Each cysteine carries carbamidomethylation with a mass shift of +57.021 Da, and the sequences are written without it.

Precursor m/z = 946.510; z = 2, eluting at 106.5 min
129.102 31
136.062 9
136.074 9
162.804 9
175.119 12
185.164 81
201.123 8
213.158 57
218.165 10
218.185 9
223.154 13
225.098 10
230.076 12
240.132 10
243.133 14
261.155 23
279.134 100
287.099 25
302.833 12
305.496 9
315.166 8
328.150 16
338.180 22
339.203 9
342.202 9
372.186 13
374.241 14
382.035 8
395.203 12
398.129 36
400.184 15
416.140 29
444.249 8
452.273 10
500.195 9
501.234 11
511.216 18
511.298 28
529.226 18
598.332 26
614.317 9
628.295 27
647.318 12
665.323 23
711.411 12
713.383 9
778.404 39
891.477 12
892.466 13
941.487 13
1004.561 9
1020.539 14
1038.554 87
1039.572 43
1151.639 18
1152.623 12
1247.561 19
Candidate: VLEGGGDILPTELSHINK
Confidence: very high, 99%
Alternatives: none found
Chemical formula: C83H138N22O28
Calculated mass: 1891.0051 Da
Intensity explained: 47%
Source protein: Na(+)-translocating NADH-quinone reductase subunit F (nqrF, B4EUT9)
Taxon: Proteus mirabilis
Precursor neutral mass: 1891.005 Da
Stretches of unproven order: V1-L2, G4-D7, T11-E12, N17-K18
Explained peaks: y9 (1038.554) | a2 (185.164) | b2 (213.158) | y1-H2O (129.102) | y4 (511.298) | b7 (628.295) | y5 (598.332) | int. GGGD (287.099) | int. PTELSH (665.323) | y2 (261.155) | int. LSH (338.180) | y10 (1151.639) | int. PTE (328.150) | y9-H2O (1020.539) | y3 (374.241) | y8 (941.487) | int. GGD (230.076) | y6 (711.411) | b3 (342.202)

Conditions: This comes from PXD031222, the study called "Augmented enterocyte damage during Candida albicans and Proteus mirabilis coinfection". The study covers Candida albicans and Proteus mirabilis HI4320. Sample conditions: strain: HI4320; medium: KBM cell culture medium; treatment: none (unconditioned medium); time: 5 h. The proteins underwent trypsin digestion. Data were collected on Q Exactive HF.